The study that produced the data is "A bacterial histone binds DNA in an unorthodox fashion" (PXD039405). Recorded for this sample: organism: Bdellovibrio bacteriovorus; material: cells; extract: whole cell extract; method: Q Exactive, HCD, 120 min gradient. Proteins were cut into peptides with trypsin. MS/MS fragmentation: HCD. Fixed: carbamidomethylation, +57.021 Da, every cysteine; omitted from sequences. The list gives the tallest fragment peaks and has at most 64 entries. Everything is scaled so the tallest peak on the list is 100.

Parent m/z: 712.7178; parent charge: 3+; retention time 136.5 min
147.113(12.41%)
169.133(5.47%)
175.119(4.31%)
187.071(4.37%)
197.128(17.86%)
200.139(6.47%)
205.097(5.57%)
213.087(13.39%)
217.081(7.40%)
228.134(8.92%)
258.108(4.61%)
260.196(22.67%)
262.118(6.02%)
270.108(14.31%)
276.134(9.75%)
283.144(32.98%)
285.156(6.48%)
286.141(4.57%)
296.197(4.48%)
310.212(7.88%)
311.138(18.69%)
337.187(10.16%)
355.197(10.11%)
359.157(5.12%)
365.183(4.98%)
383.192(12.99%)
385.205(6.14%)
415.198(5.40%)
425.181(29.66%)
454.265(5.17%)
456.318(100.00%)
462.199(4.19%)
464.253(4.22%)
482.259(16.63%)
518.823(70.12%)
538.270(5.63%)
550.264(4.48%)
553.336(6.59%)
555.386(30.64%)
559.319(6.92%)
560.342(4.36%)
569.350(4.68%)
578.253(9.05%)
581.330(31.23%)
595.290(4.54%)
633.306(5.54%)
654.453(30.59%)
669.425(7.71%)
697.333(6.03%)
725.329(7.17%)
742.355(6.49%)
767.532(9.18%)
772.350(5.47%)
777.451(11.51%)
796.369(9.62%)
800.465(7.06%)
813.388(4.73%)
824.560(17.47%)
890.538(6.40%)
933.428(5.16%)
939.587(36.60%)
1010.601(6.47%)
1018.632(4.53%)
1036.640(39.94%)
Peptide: YFNLGFAADTPN[Deamidated]GLVVPVIK, 0.65; YFNIGFAADTPN[Deamidated]GLVVPVIK, 0.30
These differ only by I and L, which have the same mass.
Measured neutral mass: 2135.132 Da
Identified fragments, assuming the first: y1 at 147.113 | y2 at 260.196 | y4 at 456.318 | y5 at 555.386 | y6 at 654.453 | y7 at 767.532 | y8 at 824.560 | y9 at 939.587 | y10 at 1036.640 | y10++ at 518.823 | y11++ at 569.350 | b2 at 311.138 | b3 at 425.181 | b4 at 538.270 | b5 at 595.290 | b6 at 742.355 | b7 at 813.388 | y11-H2O++ at 560.342 | b6-NH3 at 725.329 | b7-NH3 at 796.369 | a2 at 283.144 | int VP-CO at 169.133 | int AD at 187.071 | int VP at 197.128 | int NL-CO at 200.139 | int GF at 205.097 | int PN[Deamidated] at 213.087 | int DT at 217.081 | int NL at 228.134 | int AAD at 258.108 | int FN at 262.118 | int PN[Deamidated]G at 270.108 | int GFA at 276.134 | int NLG at 285.156 | int N[Deamidated]GL at 286.141 | int VVP at 296.197 | int PVI at 310.212 | int AADT at 359.157 | int PN[Deamidated]GL at 383.192 | int N[Deamidated]GLV at 385.205 | int PN[Deamidated]GLV at 482.259 | int PN[Deamidated]GLVV at 581.330